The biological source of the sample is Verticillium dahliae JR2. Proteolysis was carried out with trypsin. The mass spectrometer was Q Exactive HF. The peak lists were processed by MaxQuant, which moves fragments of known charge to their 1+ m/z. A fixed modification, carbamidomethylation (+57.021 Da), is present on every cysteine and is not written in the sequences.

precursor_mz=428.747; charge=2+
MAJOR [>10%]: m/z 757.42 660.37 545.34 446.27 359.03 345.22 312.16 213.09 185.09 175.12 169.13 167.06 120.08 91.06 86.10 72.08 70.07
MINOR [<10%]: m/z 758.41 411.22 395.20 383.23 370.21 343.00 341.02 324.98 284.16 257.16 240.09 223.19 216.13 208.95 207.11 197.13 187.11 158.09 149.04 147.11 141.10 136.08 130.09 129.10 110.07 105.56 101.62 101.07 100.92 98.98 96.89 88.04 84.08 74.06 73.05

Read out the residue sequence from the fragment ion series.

The precursor sits at m/z 428.747 with charge 2+, so the neutral mass is 855.479 Da.

Beginning at water plus a proton (19.018), read the y ions from the C-terminus:
y1 175.12: +156.10 = R
y3 345.22: +170.10 = a gap, perhaps A + V, or G + L/I
y4 446.27: +101.05 = T
y5 545.34: +99.07 = V
y6 660.37: +115.03 = D
y7 757.42: +97.05 = P
MH+ minus the last y ion: 99.07 = V

b ladder, read from the N-terminal end, beginning with a proton (1.007):
b2 197.13: +196.12 = a gap, perhaps P + V
b3 312.16: +115.03 = D
b4 411.22: +99.06 = V

Sequence with mass gaps: VPDVT[170.10 Da]R.

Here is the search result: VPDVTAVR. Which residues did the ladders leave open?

170.10: AV, 170.106 by calculation
Calculated mass 855.481 Da; observed 855.479 Da.

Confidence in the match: almost certain, 99%
Assigned peaks: 757.42 (y7), 70.07 (Imm-P), 660.37 (y6), 72.08 (Imm-V), 213.09 (internal PD), 545.34 (y5), 446.27 (y4), 185.09 (internal PD-CO), 312.16 (b3), 169.13 (a2), 175.12 (y1), 345.22 (y3), 197.13 (b2), 370.21 (y7-H2O++), 411.22 (b4), 284.16 (a3), 158.09 (y1-NH3), 88.04 (Imm-D), 74.06 (Imm-T), 257.16 (y2-NH3), 383.23 (a4)